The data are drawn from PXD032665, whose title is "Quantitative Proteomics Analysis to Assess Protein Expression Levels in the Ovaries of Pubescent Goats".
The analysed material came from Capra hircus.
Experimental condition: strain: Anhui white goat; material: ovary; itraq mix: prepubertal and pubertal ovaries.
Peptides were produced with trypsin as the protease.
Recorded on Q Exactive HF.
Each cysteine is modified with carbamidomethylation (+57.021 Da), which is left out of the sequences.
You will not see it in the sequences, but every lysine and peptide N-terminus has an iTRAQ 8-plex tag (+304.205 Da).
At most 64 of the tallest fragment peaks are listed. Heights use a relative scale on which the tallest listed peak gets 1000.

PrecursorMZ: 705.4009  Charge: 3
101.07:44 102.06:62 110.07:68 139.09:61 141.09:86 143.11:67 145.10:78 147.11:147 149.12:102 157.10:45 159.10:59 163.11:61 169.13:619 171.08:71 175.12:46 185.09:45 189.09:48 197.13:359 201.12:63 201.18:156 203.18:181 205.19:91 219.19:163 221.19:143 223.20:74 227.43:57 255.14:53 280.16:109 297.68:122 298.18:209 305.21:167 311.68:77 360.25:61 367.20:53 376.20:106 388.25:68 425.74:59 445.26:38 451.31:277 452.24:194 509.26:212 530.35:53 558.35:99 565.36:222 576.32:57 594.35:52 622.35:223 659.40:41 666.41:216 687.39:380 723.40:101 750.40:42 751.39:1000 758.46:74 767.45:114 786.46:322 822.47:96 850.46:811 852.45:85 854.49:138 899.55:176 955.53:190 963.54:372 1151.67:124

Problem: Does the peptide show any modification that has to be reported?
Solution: Yes, modified as follows: oxidation on M1.

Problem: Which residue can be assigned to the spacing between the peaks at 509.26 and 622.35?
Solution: The gap comes to 113.09. The residue that fits is leucine or isoleucine (L/I), residue mass 113.08.

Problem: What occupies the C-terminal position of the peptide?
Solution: Lysine, i.e. K.

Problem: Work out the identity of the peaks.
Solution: {"imm. E": 102.06, "internal PV-CO": 169.13, "internal TS-H2O": 171.08, "internal TS": 189.09, "internal PV": 197.13, "internal VT": 201.12, "internal PVT-H2O": 280.16, "internal PVT": 298.18, "y_1+": 451.31, "b_1+": 452.24, "b_2+": 509.26, "b_3-CH4SO+": 558.35, "y_2+": 565.36, "y_8++": 576.32, "a_3+": 594.35, "b_3+": 622.35, "y_3+": 666.41, "b_4-CH4SO+": 687.39, "b_4+": 751.39, "y_4+": 767.45, "b_5-CH4SO+": 786.46, "a_5+": 822.47, "b_5+": 850.46, "y_5+": 854.49, "b_6-CH4SO+": 899.55, "y_6+": 955.53, "b_6+": 963.54, "y_8+": 1151.67}

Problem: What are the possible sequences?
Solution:
#1 M(ox)GLEVIPVTSTTNK (near certain, 99%)